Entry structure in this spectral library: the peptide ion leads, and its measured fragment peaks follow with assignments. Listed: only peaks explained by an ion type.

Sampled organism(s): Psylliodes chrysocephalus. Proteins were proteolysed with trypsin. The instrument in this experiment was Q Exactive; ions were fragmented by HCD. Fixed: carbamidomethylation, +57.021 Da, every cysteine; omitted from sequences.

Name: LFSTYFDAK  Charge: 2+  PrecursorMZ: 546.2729
84.081 = 761 imm K-17, 86.097 = 10000 imm L/I
120.081 = 5288 imm F, 129.102 = 1750 y1-18
130.086 = 746 y1-17, 136.076 = 1692 imm Y
147.113 = 1481 y1, 201.123 = 1699 y2-17
218.150 = 1135 y2, 233.165 = 4583 a2
261.159 = 1370 b2, 333.176 = 690 y3
480.244 = 525 y4, 643.307 = 496 y5
831.387 = 2308 y7, 978.455 = 515 y8
P(correct): 99%

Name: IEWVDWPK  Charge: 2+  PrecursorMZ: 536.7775
84.045 = 625 imm E-18, 84.081 = 914 imm K-17
86.097 = 10000 imm L/I, 102.055 = 823 imm E
129.102 = 1401 y1-18, 130.086 = 588 y1-17
147.113 = 1124 y1, 159.092 = 2202 imm W
215.139 = 6021 a2, 243.134 = 2722 b2
244.165 = 2463 y2, 401.181 = 995 int(WVD)
407.199 = 645 y6-17^2+, 430.245 = 1073 y3
545.271 = 1091 y4, 644.338 = 1097 y5
830.414 = 2559 y6, 959.454 = 663 y7
P(correct): 99%